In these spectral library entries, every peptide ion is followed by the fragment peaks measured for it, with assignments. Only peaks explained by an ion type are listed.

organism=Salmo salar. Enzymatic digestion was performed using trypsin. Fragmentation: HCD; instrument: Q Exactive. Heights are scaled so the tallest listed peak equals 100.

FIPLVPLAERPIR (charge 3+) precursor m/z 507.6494
102.055:4 E immonium
120.081:97 F immonium
158.093:4 y1-NH3+
175.119:20 y1+
183.149:76 internal IP-CO
197.129:6 internal VP
211.144:94 internal IP
233.165:59 a2+
261.159:10 b2+
310.212:10 internal PLV
324.229:4 internal IPL
385.255:5 y3+
420.930:17 y11+++
467.777:14 y8-NH3++
476.290:100 y8++
525.825:53 y9++
582.367:43 y10++
630.892:70 y11++
724.404:5 y6-NH3+
934.541:9 y8-NH3+
951.577:15 y8+
ID confidence: almost certain

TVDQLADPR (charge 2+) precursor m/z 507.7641
101.071:5 Q immonium
112.087:2 R-NH3 immonium
158.092:2 y1-NH3+
159.077:2 internal AD-CO
173.129:64 a2+
175.119:17 y1+
187.071:2 internal AD
201.124:14 b2+
244.093:8 internal DQ
254.161:2 y2-H2O+
255.145:4 y2-NH3+
272.172:100 y2+
316.150:2 b3+
343.159:1 internal VDQ
357.175:2 internal DQL
444.212:2 b4+
458.235:2 y4+
571.320:2 y5+
699.376:4 y6+
814.403:9 y7+
ID confidence: almost certain

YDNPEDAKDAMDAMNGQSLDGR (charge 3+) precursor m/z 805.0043
104.053:21 M immonium
136.076:100 Y immonium
173.128:4 internal SL-CO
175.119:6 y1+
187.073:4 internal DA
199.106:4 internal PE-CO
201.124:3 internal SL
215.114:4 y2-NH3+
227.103:8 internal PE
230.076:5 internal DN
232.140:64 y2+
246.090:5 internal MN
251.102:15 a2+
279.098:36 b2+
303.110:5 internal MNG
318.111:6 internal DAM
342.130:10 internal PED
347.167:15 y3+
386.203:4 internal AKDA
393.141:15 b3+
413.168:8 internal PEDA
460.253:9 y4+
547.283:32 y5+
675.334:4 y6+
732.363:36 y7+
734.256:5 b6+
829.373:10 y8-NH3+
846.408:38 y8+
977.452:14 y9+
1002.422:5 y19-NH3++
1010.931:6 y19++
1048.477:6 y10+
1163.505:5 y11+
1436.542:4 b13+
ID confidence: almost certain

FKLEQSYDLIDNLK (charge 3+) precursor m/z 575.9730
101.071:7 Q immonium
102.056:7 E immonium
120.081:39 F immonium
129.102:50 y1-H2O+
130.086:9 y1-NH3+
136.076:100 Y immonium
147.113:16 y1+
199.180:10 internal LI-CO
200.140:6 internal NL-CO
201.123:26 internal DL-CO
215.139:4 internal LE-CO
216.098:3 internal QS
223.108:13 internal SY-CO
227.176:4 internal LI
228.135:3 internal NL
229.118:14 internal DL
230.078:14 internal DN
242.186:3 y2-H2O+
243.134:7 internal LE
251.103:6 internal SY
260.197:8 y2+
276.171:12 b2+
279.098:7 internal YD
315.167:3 b5-NH3++
343.161:16 internal IDN
357.212:6 y3-NH3+
366.130:4 internal SYD
371.193:5 internal LEQ
371.242:3 b3-H2O+
374.239:15 y3+
389.256:5 b3+
456.247:6 internal LIDN
472.244:6 y4-NH3+
489.267:42 y4+
500.288:3 b4-H2O+
518.297:3 b4+
602.352:46 y5+
646.357:4 b5+
715.443:20 y6+
733.392:8 b6+
830.463:27 y7+
1011.482:9 b8+
ID confidence: almost certain